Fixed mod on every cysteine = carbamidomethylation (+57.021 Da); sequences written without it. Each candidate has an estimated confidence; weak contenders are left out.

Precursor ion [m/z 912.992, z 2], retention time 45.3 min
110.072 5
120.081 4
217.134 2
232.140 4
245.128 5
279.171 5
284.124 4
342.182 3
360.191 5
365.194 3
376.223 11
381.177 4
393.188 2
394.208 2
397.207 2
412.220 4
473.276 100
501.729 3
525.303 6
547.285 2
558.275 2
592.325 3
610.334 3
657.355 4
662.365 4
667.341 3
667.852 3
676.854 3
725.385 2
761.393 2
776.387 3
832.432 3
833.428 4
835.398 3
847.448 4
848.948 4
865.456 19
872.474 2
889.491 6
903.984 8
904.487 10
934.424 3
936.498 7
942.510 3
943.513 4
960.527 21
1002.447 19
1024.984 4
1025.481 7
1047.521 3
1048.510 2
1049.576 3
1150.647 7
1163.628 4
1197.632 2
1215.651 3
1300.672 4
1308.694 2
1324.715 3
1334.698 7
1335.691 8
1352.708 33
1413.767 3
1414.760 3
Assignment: KPADLHNLAPGTHPPFL
Match probability: 0.99
Lower-ranked matches: none in contention
Modifications: none
Theoretical neutral mass: 1823.9683 Da
Bonds covered: 12 of 16
Species: Homo sapiens
Stretches of unproven order: P2-D4, P10-T12
Peak assignments:
279.171,y2
376.223,y3
473.276,y4
610.334,y5
865.456,y8
936.498,y9
1049.576,y10
1163.628,y11
1300.672,y12
1413.767,y13
848.948,y16++
412.220,b4
525.303,b5
662.365,b6
889.491,b8
960.527,b9
1215.651,b12
1352.708,b13
676.854,b13++
725.385,b14++
847.448,b16++
394.208,b4-H2O
872.474,b8-NH3
942.510,b9-H2O
943.513,b9-NH3
1197.632,b12-H2O
1334.698,b13-H2O
1335.691,b13-NH3
667.852,b13-H2O++
1324.715,a13
903.984,precursor-H2O++
904.487,precursor-NH3++
217.134,int(PF-CO)
245.128,int(PF)
284.124,int(PAD)
342.182,int(PPF)
365.194,int(LHN)
393.188,int(PGTH)
397.207,int(PADL)
110.072,immonium H
120.081,immonium F
1414.760,y13 isotope

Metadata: Source species: Homo sapiens. The experiment used HCD for fragmentation.